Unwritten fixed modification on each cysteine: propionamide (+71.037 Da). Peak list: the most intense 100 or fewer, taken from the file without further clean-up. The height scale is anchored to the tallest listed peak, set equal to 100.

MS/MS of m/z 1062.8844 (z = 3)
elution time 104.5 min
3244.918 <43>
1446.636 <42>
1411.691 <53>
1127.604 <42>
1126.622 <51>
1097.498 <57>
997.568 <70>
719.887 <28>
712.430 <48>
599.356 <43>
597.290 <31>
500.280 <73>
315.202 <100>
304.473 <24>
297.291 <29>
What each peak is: y3 = 315.202; y5 = 500.280; y6 = 599.356; y7 = 712.430; y10 = 997.568; y11 = 1126.622
Hits:
* VLENAEGDRTTPSIIAYTQEGEVLVGQPAK picked at isotope +1, 55%
Precursor neutral mass: 3185.631 Da (M+1 peak)

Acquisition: Cleaved with trypsin. Instrument of acquisition: Q Exactive.